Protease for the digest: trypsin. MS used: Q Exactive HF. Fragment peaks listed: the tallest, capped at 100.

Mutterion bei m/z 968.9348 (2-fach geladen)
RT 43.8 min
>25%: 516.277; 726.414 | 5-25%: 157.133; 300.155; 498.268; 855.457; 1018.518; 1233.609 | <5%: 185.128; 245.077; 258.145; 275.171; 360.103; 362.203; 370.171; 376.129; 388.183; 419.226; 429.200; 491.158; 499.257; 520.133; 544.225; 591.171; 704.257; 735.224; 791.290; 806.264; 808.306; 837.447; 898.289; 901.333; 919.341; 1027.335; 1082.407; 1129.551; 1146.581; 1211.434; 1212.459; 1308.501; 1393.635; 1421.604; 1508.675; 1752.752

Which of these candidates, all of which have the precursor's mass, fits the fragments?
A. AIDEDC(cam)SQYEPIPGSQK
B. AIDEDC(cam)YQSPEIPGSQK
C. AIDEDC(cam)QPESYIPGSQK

Selected: A, AIDEDC(cam)SQYEPIPGSQK.

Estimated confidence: high
Peaks accounted for:
a2	157.133
b2	185.128
int. DE	245.077
y2-NH3	258.145
y2	275.171
b3	300.155
int. DED	360.103
y3	362.203
int. PGSQ	370.171
int. C(cam)SQ	376.129
y4	419.226
b4	429.200
int. DC(cam)SQ	491.158
y5-H2O	498.268
y5-NH3	499.257
y5	516.277
int. DEDC(cam)	520.133
b5	544.225
b6	704.257
y7	726.414
b7	791.290
y8-H2O	837.447
y8	855.457
b8-H2O	901.333
b8	919.341
y9	1018.518
b9	1082.407
y10-NH3	1129.551
y10	1146.581
y11	1233.609
b11	1308.501
y12	1393.635
b12	1421.604
y13	1508.675
y15	1752.752